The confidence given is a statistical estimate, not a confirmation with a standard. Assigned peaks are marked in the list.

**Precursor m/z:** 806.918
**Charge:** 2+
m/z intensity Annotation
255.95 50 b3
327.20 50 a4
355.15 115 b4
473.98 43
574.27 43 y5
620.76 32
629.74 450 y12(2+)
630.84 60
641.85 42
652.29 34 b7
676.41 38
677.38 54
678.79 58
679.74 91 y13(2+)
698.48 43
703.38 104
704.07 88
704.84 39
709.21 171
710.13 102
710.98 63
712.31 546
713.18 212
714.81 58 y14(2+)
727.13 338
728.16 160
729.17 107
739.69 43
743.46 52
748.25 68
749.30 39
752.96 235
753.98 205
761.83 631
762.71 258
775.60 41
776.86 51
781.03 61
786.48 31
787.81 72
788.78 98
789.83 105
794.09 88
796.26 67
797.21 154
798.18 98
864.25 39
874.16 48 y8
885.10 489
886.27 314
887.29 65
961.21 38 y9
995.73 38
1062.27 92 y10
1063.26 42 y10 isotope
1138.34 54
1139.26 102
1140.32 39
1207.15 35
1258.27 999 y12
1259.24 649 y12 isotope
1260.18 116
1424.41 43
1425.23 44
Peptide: ALAVPVTSANDLNDGR, probability 0.90
PTMs: none
Formula: C67H113N21O25
Matched intensity: 31%
Cleavages seen: 7 of 15
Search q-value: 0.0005
From protein: Uncharacterized protein (KP509_09G067800, A0A8T2U166)
Taxon: Ceratopteris richardii
Observed mass: 1611.821 Da
Order not shown by the fragments: A1-L2, P5-V6, A9-D11, L12-R16

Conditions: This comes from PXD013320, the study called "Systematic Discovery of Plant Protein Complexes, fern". The biological source of the sample is Ceratopteris richardii. Recorded for this sample: run type: fraction series; material: frond extract; extract: native extract, size exclusion chromatography. Digestion enzyme: trypsin. Measured on Orbitrap Fusion. Low-resolution MS/MS; allow 0.5 m/z on fragment masses.